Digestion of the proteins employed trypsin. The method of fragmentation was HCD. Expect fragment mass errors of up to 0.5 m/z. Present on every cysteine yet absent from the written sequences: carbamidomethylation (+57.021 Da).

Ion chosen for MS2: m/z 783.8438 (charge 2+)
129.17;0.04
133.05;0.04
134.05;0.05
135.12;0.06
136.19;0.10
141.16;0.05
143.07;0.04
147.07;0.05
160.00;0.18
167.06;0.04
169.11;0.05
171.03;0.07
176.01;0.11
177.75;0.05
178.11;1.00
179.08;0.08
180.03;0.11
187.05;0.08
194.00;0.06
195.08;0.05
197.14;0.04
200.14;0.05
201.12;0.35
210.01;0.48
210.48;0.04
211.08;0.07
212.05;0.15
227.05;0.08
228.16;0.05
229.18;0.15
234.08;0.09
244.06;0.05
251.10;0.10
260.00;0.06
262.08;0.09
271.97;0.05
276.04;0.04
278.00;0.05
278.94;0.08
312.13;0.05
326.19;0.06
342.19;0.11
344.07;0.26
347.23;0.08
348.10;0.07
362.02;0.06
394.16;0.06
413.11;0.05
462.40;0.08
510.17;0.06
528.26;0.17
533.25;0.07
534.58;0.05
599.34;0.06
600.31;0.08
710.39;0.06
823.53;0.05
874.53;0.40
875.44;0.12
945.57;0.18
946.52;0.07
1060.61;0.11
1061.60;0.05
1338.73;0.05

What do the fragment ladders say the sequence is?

Charge 2+ and m/z 783.8438 put the neutral mass of the precursor at 1565.673 Da.

The y series goes from the C-terminus, and its starting value is water plus a proton (19.018):
y1 147.07: +128.05 = K/Q
y2 234.08: +87.01 = S
y3 347.23: +113.15 = L/I
y4 462.40: +115.17 = D
y5 533.25: +70.85 = A
y? 874.53: +341.28 = unidentified residues
y? 945.57: +71.04 = A
y? 1060.61: +115.04 = D
y? 1338.73: +278.12 = tentatively D + Y, or F + M, or M + M(+15.99), order unknown
Subtract the last y ion from the whole peptide (MH+): 227.95 = tentatively D + L/I, or E + V, or M + P, or N + N, order unknown

b ladder, starting at 1.007 for a proton, read from the N-terminus:
b2 229.18: +228.17 = tentatively D + L/I, or E + V, or M + P, or N + N, order unknown
b3 344.07: +114.89 = D

Joining the ladders at b 344.07 and y 1060.61: 163.01 = Y

What the steps support is <228.17>DYDA<341.28>ADLS(K/Q); they leave the rest open. Each L may be isoleucine.

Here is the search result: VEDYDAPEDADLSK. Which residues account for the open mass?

- VE: calculated 228.111, observed 228.17
- PED: calculated 341.122, observed 341.28
Whole peptide: calculated 1565.673 Da, measured 1565.673.

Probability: 99%
Fragment matches: 147.07 -> y_1 | 234.08 -> y_2 | 347.23 -> y_3 | 462.40 -> y_4 | 533.25 -> y_5 | 874.53 -> y_8 | 945.57 -> y_9 | 1060.61 -> y_10 | 1338.73 -> y_12 | 229.18 -> b_2 | 344.07 -> b_3 | 129.17 -> y_1-H2O | 326.19 -> b_3-H2O | 201.12 -> a_2 | 136.19 -> Imm-Y | 875.44 -> y_8 13C | 946.52 -> y_9 13C | 1061.60 -> y_10 13C